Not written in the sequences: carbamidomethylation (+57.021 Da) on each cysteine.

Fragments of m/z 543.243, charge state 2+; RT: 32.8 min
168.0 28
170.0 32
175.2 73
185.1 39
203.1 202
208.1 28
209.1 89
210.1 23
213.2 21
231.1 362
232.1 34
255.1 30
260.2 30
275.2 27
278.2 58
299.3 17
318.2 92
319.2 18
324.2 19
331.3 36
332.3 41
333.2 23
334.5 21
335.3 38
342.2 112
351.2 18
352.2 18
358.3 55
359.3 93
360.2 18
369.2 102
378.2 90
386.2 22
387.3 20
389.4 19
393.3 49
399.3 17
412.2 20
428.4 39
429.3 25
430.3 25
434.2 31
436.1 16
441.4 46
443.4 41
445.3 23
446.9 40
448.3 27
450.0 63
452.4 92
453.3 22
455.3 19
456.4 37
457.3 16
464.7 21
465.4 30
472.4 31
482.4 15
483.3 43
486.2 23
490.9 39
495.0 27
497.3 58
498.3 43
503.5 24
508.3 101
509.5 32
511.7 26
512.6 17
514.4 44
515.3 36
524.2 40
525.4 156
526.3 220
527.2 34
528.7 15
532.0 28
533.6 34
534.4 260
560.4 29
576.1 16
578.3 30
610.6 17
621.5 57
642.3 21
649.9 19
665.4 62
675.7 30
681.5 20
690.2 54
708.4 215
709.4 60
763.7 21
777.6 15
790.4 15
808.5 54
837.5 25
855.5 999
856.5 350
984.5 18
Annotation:
| m/z | ion |
|---|---|
| 203.1 | a2 |
| 213.2 | b2-H2O |
| 231.1 | b2 |
| 260.2 | y2-H2O |
| 278.2 | y2 |
| 378.2 | b3 |
| 393.3 | y3 |
| 465.4 | b4 |
| 508.3 | y4 |
| 509.5 | y4 isotope |
| 534.4 | precursor-H2O++ |
| 578.3 | b5 |
| 708.4 | y6 |
| 709.4 | y6 isotope |
| 808.5 | b7 |
| 837.5 | y7-H2O |
| 855.5 | y7 |
| 856.5 | y7 isotope |
Peptide matches:
  TEFSLDDMK [0.99]
Elemental formula: C46H72N10O18S; Calculated monoisotopic mass: 1084.4747 Da; Intensity explained: 49%; Cleavages seen: 6 of 8; Source protein: Uncharacterized protein (30M24.350, Q586Q0); Organism: Trypanosoma brucei; Order not fixed by the main ion series: T1-E2, M8-K9

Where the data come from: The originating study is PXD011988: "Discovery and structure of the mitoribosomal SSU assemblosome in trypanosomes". Sample from Trypanosoma brucei brucei TREU927. Conditions of this sample: strain: TREU927; material: affinity-purified mitoribosomal small subunit assembly intermediate. The protein sample was treated with trypsin for digestion. The instrument was LTQ Orbitrap Elite. Fragments were measured at unit resolution, so match them within 0.5 m/z.